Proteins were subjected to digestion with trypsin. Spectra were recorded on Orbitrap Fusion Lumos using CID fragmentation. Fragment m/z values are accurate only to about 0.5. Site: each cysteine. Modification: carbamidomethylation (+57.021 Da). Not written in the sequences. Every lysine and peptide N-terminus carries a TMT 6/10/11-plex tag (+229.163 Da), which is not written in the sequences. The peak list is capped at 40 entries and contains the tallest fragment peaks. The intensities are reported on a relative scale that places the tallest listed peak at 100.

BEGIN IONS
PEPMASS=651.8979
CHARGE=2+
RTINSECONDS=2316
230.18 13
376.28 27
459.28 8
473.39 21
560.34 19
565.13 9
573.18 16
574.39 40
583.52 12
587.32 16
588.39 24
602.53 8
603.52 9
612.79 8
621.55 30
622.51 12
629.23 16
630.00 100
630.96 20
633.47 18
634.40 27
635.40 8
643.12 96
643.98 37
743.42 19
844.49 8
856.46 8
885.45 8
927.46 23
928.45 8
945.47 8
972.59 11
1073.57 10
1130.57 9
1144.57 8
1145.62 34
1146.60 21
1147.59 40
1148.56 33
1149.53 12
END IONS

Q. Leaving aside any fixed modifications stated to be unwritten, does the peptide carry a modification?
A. The answer is no.

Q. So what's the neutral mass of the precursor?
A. The value is 1301.781 Da, the product of (m/z − 1.00728) and 2.

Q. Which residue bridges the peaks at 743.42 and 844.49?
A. The interval measures 101.07 and matches threonine (T), residue mass 101.05.

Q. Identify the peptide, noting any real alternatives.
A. TQTPNRK
Reliability: 95%

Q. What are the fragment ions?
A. 376.28: y1 | 459.28: b2 | 560.34: b3 | 643.12: parent-H2O^2 | 743.42: y4 | 844.49: y5 | 927.46: b6 | 928.45: b6 13C | 972.59: y6

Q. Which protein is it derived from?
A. Poly [ADP-ribose] polymerase 1 (PARP1, P09874, Homo sapiens), residues 325 to 331 (not unique: other genes encoding it, 2).

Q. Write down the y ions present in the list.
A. y1, y4, y5 and y6.

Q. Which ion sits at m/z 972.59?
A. m/z 972.59 is identified as y6, representing the last 6 residues (QTPNRK), charge 1+.